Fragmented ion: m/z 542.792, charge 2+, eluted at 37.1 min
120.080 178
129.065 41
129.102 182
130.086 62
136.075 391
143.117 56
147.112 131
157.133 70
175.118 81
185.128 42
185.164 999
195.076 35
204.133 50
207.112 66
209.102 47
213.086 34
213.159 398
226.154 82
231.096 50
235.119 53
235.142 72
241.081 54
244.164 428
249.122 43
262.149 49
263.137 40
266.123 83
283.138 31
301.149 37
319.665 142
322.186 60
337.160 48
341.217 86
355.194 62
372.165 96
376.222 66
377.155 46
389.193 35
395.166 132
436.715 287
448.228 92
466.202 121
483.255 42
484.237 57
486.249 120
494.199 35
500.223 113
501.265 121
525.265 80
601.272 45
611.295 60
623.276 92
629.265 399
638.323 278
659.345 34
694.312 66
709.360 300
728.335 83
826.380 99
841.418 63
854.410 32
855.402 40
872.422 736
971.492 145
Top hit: IVYAHQEPK (secure, 99%)
Matched intensity: 73% | Cleavages seen: 7 of 8 | Observed mass: 1083.569 Da | Residues whose order the peaks leave open: Q6-E7
Peak annotations: 129.102 -> y1-H2O+, 130.086 -> y1-NH3+, 136.075 -> imm(Y), 147.112 -> y1+, 185.164 -> a2+, 209.102 -> int(AH), 213.159 -> b2+, 226.154 -> y2-H2O+, 235.142 -> int(VY-CO), 244.164 -> y2+, 263.137 -> int(VY), 266.123 -> int(HQ), 319.665 -> y5++, 337.160 -> int(AHQ), 355.194 -> y3-H2O+, 372.165 -> int(YAH), 376.222 -> b3+, 377.155 -> int(HQE-H2O), 395.166 -> int(HQE), 436.715 -> y7++, 466.202 -> int(AHQE), 483.255 -> y4-H2O+, 484.237 -> y4-NH3+, 486.249 -> y8++, 500.223 -> int(YAHQ), 501.265 -> y4+, 638.323 -> y5+, 709.360 -> y6+, 841.418 -> b7+, 854.410 -> y7-H2O+, 855.402 -> y7-NH3+, 872.422 -> y7+, 971.492 -> y8+

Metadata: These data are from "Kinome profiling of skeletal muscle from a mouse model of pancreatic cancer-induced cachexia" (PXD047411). The sample was obtained from Mus musculus. Recorded for this sample: strain: C57BL/6J; material: quadriceps muscle; extract: multiplexed kinase inhibitor bead enrichment. Proteolytic enzyme: trypsin. Acquisition details: instrument Q Exactive HF, fragmentation HCD.